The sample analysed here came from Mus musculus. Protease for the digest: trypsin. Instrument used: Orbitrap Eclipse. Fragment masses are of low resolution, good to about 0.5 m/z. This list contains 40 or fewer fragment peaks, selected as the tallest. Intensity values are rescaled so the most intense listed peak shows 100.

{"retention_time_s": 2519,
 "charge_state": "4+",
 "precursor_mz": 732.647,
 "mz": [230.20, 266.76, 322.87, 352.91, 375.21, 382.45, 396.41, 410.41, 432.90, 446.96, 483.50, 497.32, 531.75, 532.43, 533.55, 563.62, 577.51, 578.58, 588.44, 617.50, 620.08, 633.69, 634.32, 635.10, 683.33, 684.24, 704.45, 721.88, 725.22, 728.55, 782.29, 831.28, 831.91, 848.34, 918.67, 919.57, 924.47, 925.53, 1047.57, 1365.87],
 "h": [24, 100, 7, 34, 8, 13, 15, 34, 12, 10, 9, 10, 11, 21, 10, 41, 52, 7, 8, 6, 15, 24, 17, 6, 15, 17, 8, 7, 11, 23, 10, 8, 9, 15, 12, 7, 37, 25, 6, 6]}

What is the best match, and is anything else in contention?
(+229.16)-K(+229.16)GFTTC(+57.02)IVTNNWLDDGDK(+229.16)R [high]

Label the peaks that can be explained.
mz,ion
266.76,y2++
322.87,b2++
352.91,y4++
396.41,b3++
410.41,y5++
446.96,b4++
497.32,b5++
532.43,y2+
533.55,y2+ isotope
577.51,b6++
617.50,y8++
633.69,b7++
683.33,b8++
704.45,y4+
725.22,b9-H2O++
782.29,y11++ or b10-H2O++
831.91,y12++
848.34,b11++
918.67,b18+++
1047.57,y7+
1365.87,b8+

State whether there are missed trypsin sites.
After K1 and K18; 2 in total.

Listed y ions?
y2, y4, y5, y7, y8 and y12.